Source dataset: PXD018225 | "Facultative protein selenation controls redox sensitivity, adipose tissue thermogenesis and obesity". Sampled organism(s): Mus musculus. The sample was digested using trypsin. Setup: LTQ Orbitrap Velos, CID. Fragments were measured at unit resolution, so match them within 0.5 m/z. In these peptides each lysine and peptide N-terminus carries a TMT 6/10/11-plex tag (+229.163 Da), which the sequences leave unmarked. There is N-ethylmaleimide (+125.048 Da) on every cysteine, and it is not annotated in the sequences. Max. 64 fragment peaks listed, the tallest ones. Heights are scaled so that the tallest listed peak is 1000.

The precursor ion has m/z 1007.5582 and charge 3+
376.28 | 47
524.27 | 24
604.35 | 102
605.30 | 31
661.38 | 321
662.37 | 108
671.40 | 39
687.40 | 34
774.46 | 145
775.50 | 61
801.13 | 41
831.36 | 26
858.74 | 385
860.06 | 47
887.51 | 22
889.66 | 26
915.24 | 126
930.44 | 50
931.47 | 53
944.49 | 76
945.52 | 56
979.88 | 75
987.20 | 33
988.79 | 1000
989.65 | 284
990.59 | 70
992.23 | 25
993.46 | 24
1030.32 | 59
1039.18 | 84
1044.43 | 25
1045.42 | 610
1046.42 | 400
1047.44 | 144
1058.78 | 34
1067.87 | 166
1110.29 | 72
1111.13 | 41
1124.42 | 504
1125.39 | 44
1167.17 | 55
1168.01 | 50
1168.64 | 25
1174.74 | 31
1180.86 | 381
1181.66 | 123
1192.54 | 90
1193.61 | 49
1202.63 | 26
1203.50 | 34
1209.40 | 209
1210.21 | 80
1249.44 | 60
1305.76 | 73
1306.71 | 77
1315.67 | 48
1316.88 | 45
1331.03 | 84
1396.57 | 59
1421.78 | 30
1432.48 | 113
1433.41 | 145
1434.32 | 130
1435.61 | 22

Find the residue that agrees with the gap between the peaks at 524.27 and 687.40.
The residue mass of tyrosine (Y) is 163.06, which matches the gap of 163.13.

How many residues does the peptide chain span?
21 residues long.

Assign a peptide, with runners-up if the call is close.
MYYSGVDPTKDIFTGLIGPMK
Confidence in the match: 99%
Next best: none close

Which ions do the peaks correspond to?
y1: 376.28
y3: 604.35
y4: 661.38
y5: 774.46
y6: 887.51
y7: 944.49
y9: 1192.54
y10: 1305.76
y12 2+: 889.66
y20 2+: 1331.03
b2: 524.27
b3: 687.40
b5: 831.36
b6: 930.44
b7: 1045.42
b10 2+: 801.13
b11 2+: 858.74
b12 2+: 915.24
b14 2+: 1039.18
b15 2+: 1067.87
b17 2+: 1180.86
b18 2+: 1209.40
y9-H2O: 1174.74
y14 2+ or b13 2+: 988.79
y17 2+ or b16 2+: 1124.42
y3 isotope: 605.30
y4 isotope: 662.37
y5 isotope: 775.50
y7 isotope: 945.52
b7 isotope: 1046.42
y9 isotope: 1193.61

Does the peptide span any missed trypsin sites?
Yes; the enzyme missed 1, after K10.